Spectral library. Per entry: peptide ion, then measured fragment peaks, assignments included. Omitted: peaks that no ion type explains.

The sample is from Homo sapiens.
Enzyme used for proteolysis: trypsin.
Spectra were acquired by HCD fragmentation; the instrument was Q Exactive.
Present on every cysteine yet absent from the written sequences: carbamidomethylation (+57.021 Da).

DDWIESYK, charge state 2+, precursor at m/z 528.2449
86.097: 100 [L/I immonium], 159.094: 85 [W immonium], 136.077: 55 [Y immonium], 129.104: 53 [y1-H2O], 147.115: 49 [y1]
639.343: 41 [y5], 84.082: 35 [K-NH3 immonium], 526.257: 30 [y4], 397.215: 23 [y3], 203.067: 20 [a2]
130.087: 20 [y1-NH3], 825.423: 17 [y6], 508.250: 14 [y4-H2O], 88.041: 14 [a1], 231.062: 13 [b2]
84.045: 13 [E-H2O immonium]
Confidence in the match: secure, 99%

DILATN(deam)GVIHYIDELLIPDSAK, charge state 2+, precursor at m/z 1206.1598
517.268: 100 [y5], 1781.907: 16 [b16], 1782.935: 15 [y16], 305.185: 14 [y3], 342.207: 12 [b3]
630.353: 12 [y6], 229.121: 11 [b2], 1035.546: 11 [b10], 1513.783: 10 [y13], 1668.842: 9 [b15]
891.990: 8 [y16++], 1376.748: 8 [y12], 201.125: 6 [a2], 499.257: 6 [y5-H2O], 413.245: 6 [b4]
1197.636: 6 [precursor-NH3++], 1213.688: 6 [y11], 1555.767: 6 [b14], 1426.718: 5 [b13], 985.571: 5 [y9]
743.435: 5 [y7], 371.160: 5 [int(PDSA)], 1626.857: 5 [y14], 949.504: 5 [y17++], 1100.594: 4 [y10]
1000.024: 4 [y18++], 1311.714: 4 [b12], 1898.010: 4 [y17], 300.120: 4 [int(PDS)]
Confidence in the match: secure, 98%

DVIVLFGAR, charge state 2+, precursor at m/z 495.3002
86.097: 100 [L/I immonium], 662.414: 33 [y6], 187.110: 33 [a2], 72.082: 32 [V immonium], 563.336: 30 [y5]
120.082: 28 [F immonium], 215.105: 27 [b2], 450.244: 18 [y4], 775.483: 17 [y7], 328.190: 13 [b3]
175.121: 9 [y1], 303.183: 5 [y3]
Confidence in the match: secure, 99%